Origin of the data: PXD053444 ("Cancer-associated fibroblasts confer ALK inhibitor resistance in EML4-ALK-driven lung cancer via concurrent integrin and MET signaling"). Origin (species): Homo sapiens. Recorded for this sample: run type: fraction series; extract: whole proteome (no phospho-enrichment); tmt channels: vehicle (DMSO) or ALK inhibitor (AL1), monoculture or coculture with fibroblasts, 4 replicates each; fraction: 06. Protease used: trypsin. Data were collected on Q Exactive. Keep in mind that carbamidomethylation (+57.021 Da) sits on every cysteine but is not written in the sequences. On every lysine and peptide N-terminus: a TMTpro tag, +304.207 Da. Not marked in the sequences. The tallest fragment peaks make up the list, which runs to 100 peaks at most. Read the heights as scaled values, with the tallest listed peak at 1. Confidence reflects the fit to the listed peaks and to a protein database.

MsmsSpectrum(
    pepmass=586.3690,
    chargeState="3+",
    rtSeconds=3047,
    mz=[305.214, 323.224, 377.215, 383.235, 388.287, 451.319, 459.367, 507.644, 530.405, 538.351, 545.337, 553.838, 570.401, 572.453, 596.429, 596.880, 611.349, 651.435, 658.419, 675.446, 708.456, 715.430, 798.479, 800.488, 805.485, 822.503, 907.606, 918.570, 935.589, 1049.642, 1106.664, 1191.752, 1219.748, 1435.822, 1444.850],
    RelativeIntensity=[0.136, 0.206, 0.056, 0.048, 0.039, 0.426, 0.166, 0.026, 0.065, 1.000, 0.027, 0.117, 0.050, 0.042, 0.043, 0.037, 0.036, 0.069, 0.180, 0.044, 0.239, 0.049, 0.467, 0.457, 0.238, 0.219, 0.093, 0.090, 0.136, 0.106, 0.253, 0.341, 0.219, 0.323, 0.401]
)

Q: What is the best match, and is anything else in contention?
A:
  RTLFINGISK | 0.99

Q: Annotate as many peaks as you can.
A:
intact tag	305.21
y1	451.32
y2	538.35
b2-NH3	545.34
b7^2+	553.84
y3	651.44
b3-NH3	658.42
b3	675.45
y4	708.46
b4-NH3	805.49
b5-NH3	918.57
b6	1049.64
b7	1106.66
a8	1191.75
b8	1219.75